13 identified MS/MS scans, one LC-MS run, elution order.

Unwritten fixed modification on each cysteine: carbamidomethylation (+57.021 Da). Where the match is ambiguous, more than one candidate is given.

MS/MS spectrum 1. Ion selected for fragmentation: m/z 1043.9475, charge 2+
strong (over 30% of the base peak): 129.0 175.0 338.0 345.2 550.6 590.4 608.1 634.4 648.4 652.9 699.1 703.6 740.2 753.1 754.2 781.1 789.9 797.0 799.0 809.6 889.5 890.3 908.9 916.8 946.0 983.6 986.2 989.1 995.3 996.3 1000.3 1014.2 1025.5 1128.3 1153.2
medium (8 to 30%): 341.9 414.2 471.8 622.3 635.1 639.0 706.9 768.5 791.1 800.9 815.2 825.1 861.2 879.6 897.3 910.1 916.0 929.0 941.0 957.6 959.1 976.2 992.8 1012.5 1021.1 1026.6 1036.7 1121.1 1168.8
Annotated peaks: 175.0 -> y1; 338.0 -> y2; 590.4 -> y4; 753.1 -> y5; 129.0 -> b2; 889.5 -> b10; 976.2 -> b11
ID: AGGSAYSSHASATADYHDYR
Certainty: 90%
Explained intensity: 13%
Measured neutral mass: 2085.880 Da

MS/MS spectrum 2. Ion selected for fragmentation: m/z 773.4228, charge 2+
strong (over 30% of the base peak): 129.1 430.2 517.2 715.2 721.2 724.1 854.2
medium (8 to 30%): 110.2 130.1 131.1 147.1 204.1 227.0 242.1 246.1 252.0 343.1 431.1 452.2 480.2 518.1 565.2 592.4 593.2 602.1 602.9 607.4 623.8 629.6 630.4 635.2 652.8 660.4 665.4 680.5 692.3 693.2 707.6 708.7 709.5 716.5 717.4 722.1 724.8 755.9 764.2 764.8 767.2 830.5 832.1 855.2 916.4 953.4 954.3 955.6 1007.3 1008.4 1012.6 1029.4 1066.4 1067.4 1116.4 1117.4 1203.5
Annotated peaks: 147.1 -> y1; 204.1 -> y2; 430.2 -> y4; 517.2 -> y5; 630.4 -> y6; 767.2 -> y7; 854.2 -> y8; 953.4 -> y9; 1066.4 -> y10; 1203.5 -> y11; 652.8 -> y12²⁺; 242.1 -> b2; 343.1 -> b3; 480.2 -> b4; 593.2 -> b5; 692.3 -> b6; 916.4 -> b8; 1029.4 -> b9; 1116.4 -> b10; 607.4 -> b11²⁺; 129.1 -> y1-H2O; 1012.6 -> b9-NH3; 452.2 -> a4; 565.2 -> a5; 764.2 -> parent-H2O²⁺; 431.1 -> y4 M+1; 518.1 -> y5 M+1; 693.2 -> b6 M+1; 855.2 -> y8 M+1; 954.3 -> y9 M+1; 1067.4 -> y10 M+1; 1117.4 -> b10 M+1
ID: LQTHLVSHISPEGK
Certainty: 99%
Explained intensity: 51%
From protein: Relative of woc, isoform C (row, A0A0B4KER0)
Protein positions: 758-771
Measured neutral mass: 1544.831 Da

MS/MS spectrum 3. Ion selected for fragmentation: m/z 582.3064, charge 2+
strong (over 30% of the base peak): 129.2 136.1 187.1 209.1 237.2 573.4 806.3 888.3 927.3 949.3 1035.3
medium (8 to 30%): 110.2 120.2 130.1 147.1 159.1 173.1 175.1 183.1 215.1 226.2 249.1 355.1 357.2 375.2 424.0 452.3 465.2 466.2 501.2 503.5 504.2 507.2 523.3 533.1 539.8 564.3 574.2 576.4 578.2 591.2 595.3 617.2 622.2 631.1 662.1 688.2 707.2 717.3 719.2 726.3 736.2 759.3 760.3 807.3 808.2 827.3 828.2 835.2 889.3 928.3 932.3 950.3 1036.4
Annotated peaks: 175.1 -> y1; 375.2 -> y3; 504.2 -> y4; 617.2 -> y5; 688.2 -> y6; 759.3 -> y7; 888.3 -> y8; 1035.3 -> y9; 573.4 -> parent-H2O²⁺; 760.3 -> y7 M+1; 889.3 -> y8 M+1; 1036.4 -> y9 M+1
ID: KFEAALEAER
Certainty: 90%
Explained intensity: 23%
Measured neutral mass: 1162.598 Da

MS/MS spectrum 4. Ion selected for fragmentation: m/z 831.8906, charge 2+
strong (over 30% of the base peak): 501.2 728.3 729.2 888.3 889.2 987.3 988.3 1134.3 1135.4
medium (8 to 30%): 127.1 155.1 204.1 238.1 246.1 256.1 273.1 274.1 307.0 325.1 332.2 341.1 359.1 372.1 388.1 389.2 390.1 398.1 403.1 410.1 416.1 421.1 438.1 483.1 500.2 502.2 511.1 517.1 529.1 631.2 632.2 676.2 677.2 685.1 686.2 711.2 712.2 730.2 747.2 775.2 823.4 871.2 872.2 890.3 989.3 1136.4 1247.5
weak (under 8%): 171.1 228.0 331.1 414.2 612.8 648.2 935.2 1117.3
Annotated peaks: 204.1 -> y2; 332.2 -> y3; 389.2 -> y4; 517.1 -> y5; 631.2 -> y6; 728.3 -> y7; 888.3 -> y8; 987.3 -> y9; 1134.3 -> y10; 1247.5 -> y11; 155.1 -> b2; 256.1 -> b3; 416.1 -> b4; 529.1 -> b5; 676.2 -> b6; 775.2 -> b7; 935.2 -> b8; 372.1 -> y4-NH3; 500.2 -> y5-NH3; 711.2 -> y7-NH3; 871.2 -> y8-NH3; 1117.3 -> y10-NH3; 238.1 -> b3-H2O; 398.1 -> b4-H2O; 511.1 -> b5-H2O; 127.1 -> a2; 228.0 -> a3; 388.1 -> a4; 501.2 -> a5; 648.2 -> a6; 390.1 -> y4 M+1; 677.2 -> b6 M+1; 712.2 -> y7-NH3 M+1; 729.2 -> y7 M+1; 872.2 -> y8-NH3 M+1; 889.2 -> y8 M+1; 988.3 -> y9 M+1; 1135.4 -> y10 M+1
ID: GPTCIFVCPNQGQGK
Certainty: 99%
Explained intensity: 76%
Measured neutral mass: 1661.767 Da

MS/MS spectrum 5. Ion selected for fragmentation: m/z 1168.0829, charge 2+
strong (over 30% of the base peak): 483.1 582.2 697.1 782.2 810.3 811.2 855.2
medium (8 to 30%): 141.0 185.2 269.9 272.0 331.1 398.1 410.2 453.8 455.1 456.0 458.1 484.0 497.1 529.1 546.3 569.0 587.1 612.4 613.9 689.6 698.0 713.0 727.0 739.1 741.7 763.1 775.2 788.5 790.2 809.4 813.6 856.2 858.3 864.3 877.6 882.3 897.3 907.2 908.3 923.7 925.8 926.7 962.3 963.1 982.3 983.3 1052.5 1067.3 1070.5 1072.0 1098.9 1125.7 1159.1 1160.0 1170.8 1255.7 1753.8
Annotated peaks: 331.1 -> y3; 546.3 -> y5; 855.2 -> y8; 983.3 -> y9; 1070.5 -> y10; 1753.8 -> y17; 877.6 -> y17²⁺; 483.1 -> b4; 582.2 -> b5; 697.1 -> b6; 810.3 -> b7; 907.2 -> b8; 529.1 -> y5-NH3; 1052.5 -> y10-H2O; 455.1 -> a4; 782.2 -> a7; 1159.1 -> parent-H2O²⁺; 484.0 -> b4 M+1; 698.0 -> b6 M+1; 856.2 -> y8 M+1
ID: (pyro)-QAYHVDLPSATVSKPPDSQSPK
Certainty: 90%
Explained intensity: 51%
From protein: LD41464p (Dmel\CG17002, Q7JQT8)
Protein positions: 237-258
Measured neutral mass: 2334.151 Da

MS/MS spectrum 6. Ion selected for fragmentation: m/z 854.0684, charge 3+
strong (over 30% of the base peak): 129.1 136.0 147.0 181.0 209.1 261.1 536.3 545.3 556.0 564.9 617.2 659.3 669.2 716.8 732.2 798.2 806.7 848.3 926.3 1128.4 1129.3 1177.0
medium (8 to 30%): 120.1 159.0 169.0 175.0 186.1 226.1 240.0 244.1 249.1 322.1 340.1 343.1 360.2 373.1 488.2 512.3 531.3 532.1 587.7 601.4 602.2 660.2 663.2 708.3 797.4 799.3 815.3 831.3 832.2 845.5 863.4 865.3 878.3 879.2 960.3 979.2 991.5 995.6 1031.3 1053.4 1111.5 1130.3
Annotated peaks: 147.0 -> y1; 261.1 -> y2; 360.2 -> y3; 488.2 -> y4; 617.2 -> y5; 732.2 -> y6; 831.3 -> y7; 960.3 -> y8; 1031.3 -> y9; 1128.4 -> y10; 564.9 -> y10²⁺; 1177.0 -> y20²⁺; 209.1 -> b2; 340.1 -> b3; 556.0 -> b5; 669.2 -> b6; 798.2 -> b7; 926.3 -> b8; 545.3 -> b9²⁺; 659.3 -> b11²⁺; 716.8 -> b12²⁺; 865.3 -> b15²⁺; 181.0 -> a2; 1111.5 -> y19²⁺ or y10-NH3; 848.3 -> parent-H2O³⁺; 136.0 -> imm. Y; 799.3 -> b7 M+1; 1129.3 -> y10 M+1
ID: HAMTDIEKYIDDPAEVDEQVNK
Certainty: 99%
Explained intensity: 59%
From protein: Cytokine-like nuclear factor N-PAC (Ndf, Q8T079)
Protein positions: 97-118
Measured neutral mass: 2559.183 Da

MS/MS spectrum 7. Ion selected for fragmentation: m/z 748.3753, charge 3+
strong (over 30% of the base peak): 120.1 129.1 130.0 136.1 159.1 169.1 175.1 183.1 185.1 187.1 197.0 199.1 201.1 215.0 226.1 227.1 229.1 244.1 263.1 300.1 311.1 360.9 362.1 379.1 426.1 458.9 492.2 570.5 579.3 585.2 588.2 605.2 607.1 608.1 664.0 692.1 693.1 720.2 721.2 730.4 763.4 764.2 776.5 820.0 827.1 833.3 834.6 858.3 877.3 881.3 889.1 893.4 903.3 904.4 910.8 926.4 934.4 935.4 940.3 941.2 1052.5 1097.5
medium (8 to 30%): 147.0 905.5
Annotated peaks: 175.1 -> y1; 585.2 -> y4; 827.1 -> y6; 940.3 -> y7; 941.2 -> y16²⁺; 889.1 -> b8; 877.3 -> y15²⁺ or b16-H2O²⁺; 120.1 -> imm. F
ID: FDVELLGDSDVIINQICHR
Certainty: 99%
Explained intensity: 16%
Measured neutral mass: 2242.104 Da

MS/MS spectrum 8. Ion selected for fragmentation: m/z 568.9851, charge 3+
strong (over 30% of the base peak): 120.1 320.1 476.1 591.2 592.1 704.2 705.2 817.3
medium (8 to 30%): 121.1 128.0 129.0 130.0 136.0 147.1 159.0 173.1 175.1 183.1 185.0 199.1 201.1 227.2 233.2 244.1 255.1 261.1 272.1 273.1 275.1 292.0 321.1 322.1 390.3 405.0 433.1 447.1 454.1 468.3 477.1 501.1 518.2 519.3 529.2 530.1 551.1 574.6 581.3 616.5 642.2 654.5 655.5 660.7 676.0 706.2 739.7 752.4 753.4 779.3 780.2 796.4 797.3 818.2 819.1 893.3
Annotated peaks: 175.1 -> y1; 529.2 -> y4; 642.2 -> y5; 779.3 -> y6; 390.3 -> y6²⁺; 660.7 -> y10²⁺; 753.4 -> y12²⁺; 796.4 -> y13²⁺; 201.1 -> b2; 272.1 -> b3; 183.1 -> b2-H2O; 173.1 -> a2; 159.0 -> imm. W; 780.2 -> y6 M+1
ID: ISALEWLIHLPEQR
Certainty: 90%
Explained intensity: 18%
From protein: Nuclear pore complex protein Nup107 (Nup107, Q9V466)
Protein positions: 584-597
Measured neutral mass: 1703.933 Da

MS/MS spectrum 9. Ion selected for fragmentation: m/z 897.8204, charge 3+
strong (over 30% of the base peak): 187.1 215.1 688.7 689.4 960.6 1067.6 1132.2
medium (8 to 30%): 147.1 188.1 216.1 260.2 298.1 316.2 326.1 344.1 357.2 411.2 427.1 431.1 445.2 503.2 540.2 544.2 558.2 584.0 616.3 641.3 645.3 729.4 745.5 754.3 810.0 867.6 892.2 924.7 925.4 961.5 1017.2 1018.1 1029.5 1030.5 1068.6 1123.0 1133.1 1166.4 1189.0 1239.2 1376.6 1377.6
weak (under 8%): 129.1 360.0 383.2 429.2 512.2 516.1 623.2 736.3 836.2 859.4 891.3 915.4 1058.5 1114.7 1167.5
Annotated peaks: 147.1 -> y1; 260.2 -> y2; 503.2 -> y4; 616.3 -> y5; 729.4 -> y6; 915.4 -> y8; 1029.5 -> y9; 584.0 -> y10²⁺; 688.7 -> y12²⁺; 745.5 -> y13²⁺; 810.0 -> y14²⁺; 867.6 -> y15²⁺; 925.4 -> y16²⁺; 960.6 -> y17²⁺; 1017.2 -> y18²⁺; 1067.6 -> y19²⁺; 1132.2 -> y20²⁺; 1189.0 -> y21²⁺; 1239.2 -> y22²⁺; 215.1 -> b2; 316.2 -> b3; 429.2 -> b4; 558.2 -> b5; 129.1 -> y1-H2O; 736.3 -> y13-H2O²⁺; 1058.5 -> y19-H2O²⁺; 1123.0 -> y20-H2O²⁺; 298.1 -> b3-H2O; 411.2 -> b4-H2O; 641.3 -> b6-H2O; 187.1 -> a2; 540.2 -> b5-H2O or y14³⁺; 1030.5 -> y9 M+1
ID: TLTLETLADDEIPIHNSVLINELK
Certainty: 99%
Explained intensity: 67%
From protein: Probable cleavage and polyadenylation specificity factor subunit 2 (Cpsf100, Q9V3D6)
Protein positions: 670-693
Measured neutral mass: 2690.439 Da

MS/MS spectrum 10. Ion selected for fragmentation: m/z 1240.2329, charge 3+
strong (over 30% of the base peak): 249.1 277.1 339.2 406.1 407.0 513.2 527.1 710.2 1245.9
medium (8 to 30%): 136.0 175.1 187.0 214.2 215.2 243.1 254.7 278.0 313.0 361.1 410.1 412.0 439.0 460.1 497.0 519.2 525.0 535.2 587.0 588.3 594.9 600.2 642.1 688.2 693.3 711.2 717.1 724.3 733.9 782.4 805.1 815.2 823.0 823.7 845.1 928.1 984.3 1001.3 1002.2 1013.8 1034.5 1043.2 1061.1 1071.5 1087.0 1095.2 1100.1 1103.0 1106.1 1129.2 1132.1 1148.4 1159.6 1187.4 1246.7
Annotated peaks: 175.1 -> y1; 527.1 -> y4; 642.1 -> y5; 1001.3 -> y8; 1187.4 -> y9; 1245.9 -> y20²⁺; 277.1 -> b2; 406.1 -> b3; 519.2 -> b4; 1043.2 -> b9; 1129.2 -> b20²⁺; 984.3 -> y8-NH3; 249.1 -> a2; 136.0 -> imm. Y; 407.0 -> b3 M+1; 1002.2 -> y8 M+1
ID: LYELPLQADGQPPEDYDQLAQFWACQDQHSR
Certainty: 90%
Explained intensity: 37%
Measured neutral mass: 3717.677 Da

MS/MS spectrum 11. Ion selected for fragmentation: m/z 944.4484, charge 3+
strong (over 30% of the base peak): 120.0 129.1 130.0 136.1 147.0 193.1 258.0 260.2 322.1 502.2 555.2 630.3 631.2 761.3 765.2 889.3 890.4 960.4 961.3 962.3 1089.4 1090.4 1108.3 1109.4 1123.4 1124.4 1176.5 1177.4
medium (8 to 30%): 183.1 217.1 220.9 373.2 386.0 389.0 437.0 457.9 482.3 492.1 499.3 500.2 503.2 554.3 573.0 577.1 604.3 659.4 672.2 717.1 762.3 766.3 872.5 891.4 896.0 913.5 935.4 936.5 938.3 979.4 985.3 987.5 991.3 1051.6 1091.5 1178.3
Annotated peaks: 147.0 -> y1; 260.2 -> y2; 373.2 -> y3; 502.2 -> y4; 630.3 -> y5; 761.3 -> y6; 889.3 -> y7; 960.4 -> y8; 1089.4 -> y9; 1176.5 -> y10; 573.0 -> b5; 979.4 -> b9; 1108.3 -> b10; 604.3 -> b11²⁺; 936.5 -> b17²⁺; 129.1 -> y1-H2O; 555.2 -> b5-H2O; 1090.4 -> b10-H2O; 938.3 -> parent-H2O³⁺; 120.0 -> imm. F; 136.1 -> imm. Y; 762.3 -> y6 M+1; 1091.5 -> b10-H2O M+1; 1177.4 -> y10 M+1
ID: VSEEQSFTAEVVGYESEAQMQELLK
Certainty: 99%
Explained intensity: 43%
From protein: THO complex subunit 5 (thoc5, Q9W1F4)
Protein positions: 224-248
Measured neutral mass: 2830.323 Da

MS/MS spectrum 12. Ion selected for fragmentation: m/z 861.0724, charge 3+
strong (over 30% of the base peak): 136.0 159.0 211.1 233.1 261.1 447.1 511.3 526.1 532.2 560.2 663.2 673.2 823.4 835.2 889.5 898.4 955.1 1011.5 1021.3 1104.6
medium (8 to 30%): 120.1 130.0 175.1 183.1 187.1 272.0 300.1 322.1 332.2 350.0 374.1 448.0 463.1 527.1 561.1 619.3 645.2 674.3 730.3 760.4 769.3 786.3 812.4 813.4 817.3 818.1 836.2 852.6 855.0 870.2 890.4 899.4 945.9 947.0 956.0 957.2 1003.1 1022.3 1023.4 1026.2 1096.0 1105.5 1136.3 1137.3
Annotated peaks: 175.1 -> y1; 322.1 -> y2; 526.1 -> y4; 663.2 -> y5; 332.2 -> y5²⁺; 835.2 -> y7; 1021.3 -> y8; 511.3 -> y8²⁺; 1136.3 -> y9; 619.3 -> y10²⁺; 769.3 -> y12²⁺; 870.2 -> y14²⁺; 898.4 -> y15²⁺; 955.1 -> y16²⁺; 1011.5 -> y17²⁺; 1104.6 -> y18²⁺; 823.4 -> y20³⁺; 211.1 -> b2; 374.1 -> b3; 560.2 -> b4; 673.2 -> b5; 786.3 -> b6; 817.3 -> y7-H2O; 945.9 -> y16-H2O²⁺; 183.1 -> a2; 645.2 -> y5-H2O or a5; 855.0 -> parent-H2O³⁺; 120.1 -> imm. F; 136.0 -> imm. Y; 159.0 -> imm. W; 527.1 -> y4 M+1; 561.1 -> b4 M+1; 836.2 -> y7 M+1; 1022.3 -> y8 M+1; 1137.3 -> y9 M+1
ID: IPYWLIGNSWNTDWGDHGFFR
Certainty: 99%
Explained intensity: 64%
From protein: Cathepsin B, isoform A (CtsB, Q9VY87)
Protein positions: 299-319
Measured neutral mass: 2580.195 Da

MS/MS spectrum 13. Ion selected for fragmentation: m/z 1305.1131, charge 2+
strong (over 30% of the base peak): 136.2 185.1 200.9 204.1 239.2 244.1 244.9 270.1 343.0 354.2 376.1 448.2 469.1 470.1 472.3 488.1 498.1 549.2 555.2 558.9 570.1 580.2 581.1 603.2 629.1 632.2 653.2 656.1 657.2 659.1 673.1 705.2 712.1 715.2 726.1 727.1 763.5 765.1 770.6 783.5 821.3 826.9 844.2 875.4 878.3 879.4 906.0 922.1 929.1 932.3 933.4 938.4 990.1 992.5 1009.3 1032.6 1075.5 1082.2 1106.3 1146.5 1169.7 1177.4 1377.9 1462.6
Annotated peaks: 448.2 -> y3; 765.1 -> y6; 878.3 -> y7; 1106.3 -> y9; 1177.4 -> y10; 1032.6 -> y18²⁺; 376.1 -> b3; 821.3 -> b7; 343.0 -> y2-H2O; 200.9 -> a2
ID: VEFGICDDGNIVLADIIDSDSWR
Certainty: 90%
Explained intensity: 16%
From protein: Bifunctional phosphoribosylaminoimidazole carboxylase/phosphoribosylaminoimidazole succinocarboxamide synthetase (Paics, Q9I7S8)
Protein positions: 197-219
Measured neutral mass: 2608.212 Da

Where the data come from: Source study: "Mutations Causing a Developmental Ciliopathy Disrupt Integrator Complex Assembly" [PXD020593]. Species in the dataset: Drosophila melanogaster and Homo sapiens. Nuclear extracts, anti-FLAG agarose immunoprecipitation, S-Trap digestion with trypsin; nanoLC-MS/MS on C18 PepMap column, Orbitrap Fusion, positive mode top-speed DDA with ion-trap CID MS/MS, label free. The sample: strain: S2. Digestion: trypsin. Instrument = Orbitrap Fusion. Fragments were measured at unit resolution, so match them within 0.5 m/z.